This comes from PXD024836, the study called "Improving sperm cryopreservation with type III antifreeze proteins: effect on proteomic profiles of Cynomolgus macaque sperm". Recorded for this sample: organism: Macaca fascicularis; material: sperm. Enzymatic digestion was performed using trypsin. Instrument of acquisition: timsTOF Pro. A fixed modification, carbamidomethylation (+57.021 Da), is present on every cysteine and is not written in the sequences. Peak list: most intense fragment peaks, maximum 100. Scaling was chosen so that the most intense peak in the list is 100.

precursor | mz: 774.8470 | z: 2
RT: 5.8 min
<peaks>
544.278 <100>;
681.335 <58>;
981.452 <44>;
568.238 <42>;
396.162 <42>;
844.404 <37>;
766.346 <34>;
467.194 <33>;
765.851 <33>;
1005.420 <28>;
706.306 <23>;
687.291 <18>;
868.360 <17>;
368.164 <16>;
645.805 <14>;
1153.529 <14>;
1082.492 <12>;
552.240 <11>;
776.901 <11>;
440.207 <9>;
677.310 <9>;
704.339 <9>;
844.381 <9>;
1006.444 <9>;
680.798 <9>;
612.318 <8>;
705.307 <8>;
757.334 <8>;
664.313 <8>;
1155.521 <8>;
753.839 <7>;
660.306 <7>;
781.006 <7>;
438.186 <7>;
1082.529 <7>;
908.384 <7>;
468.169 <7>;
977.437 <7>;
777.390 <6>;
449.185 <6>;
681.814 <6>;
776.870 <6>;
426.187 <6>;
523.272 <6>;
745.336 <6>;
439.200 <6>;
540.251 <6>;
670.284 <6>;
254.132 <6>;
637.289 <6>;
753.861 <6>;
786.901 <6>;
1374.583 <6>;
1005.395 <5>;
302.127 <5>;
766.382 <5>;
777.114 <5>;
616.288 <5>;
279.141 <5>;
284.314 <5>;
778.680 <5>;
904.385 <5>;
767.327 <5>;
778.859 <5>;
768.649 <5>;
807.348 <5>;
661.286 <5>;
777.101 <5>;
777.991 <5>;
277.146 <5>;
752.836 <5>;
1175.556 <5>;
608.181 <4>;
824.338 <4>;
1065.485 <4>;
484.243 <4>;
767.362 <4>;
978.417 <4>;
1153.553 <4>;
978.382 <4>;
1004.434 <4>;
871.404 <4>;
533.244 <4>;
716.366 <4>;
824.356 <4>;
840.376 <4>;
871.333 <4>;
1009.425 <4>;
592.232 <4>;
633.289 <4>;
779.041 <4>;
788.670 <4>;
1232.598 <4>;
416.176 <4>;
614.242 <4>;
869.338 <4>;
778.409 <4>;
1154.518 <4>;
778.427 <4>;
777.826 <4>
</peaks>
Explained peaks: 544.278 (y5), 681.335 (y6), 844.404 (y7), 981.452 (y8), 1082.492 (y9), 1153.553 (y10), 645.805 (y11++), 396.162 (b3), 467.194 (b4), 568.238 (b5), 705.307 (b6), 868.360 (b7), 1005.420 (b8), 1374.583 (b12), 664.313 (y6-NH3), 1065.485 (y9-NH3), 533.244 (y9-NH3++), 637.289 (y11-NH3++), 449.185 (b4-H2O), 687.291 (b6-H2O), 368.164 (a3), 540.251 (a5), 677.310 (a6), 765.851 (prec-H2O++), 766.346 (prec-NH3++), 438.186 (int. HYH)
Possible identities:
1. [-17.0265]-QFHATHYHPSNAR (99%)
Modifications: cyclisation to pyroglutamate on the N-terminus
Monoisotopic mass: 1547.7018 Da
Matched intensity: 58%
Backbone bonds with an ion: 8 of 12
Observed mass: 1547.679 Da
Residues whose order the peaks leave open: Q1-F2, P9-A12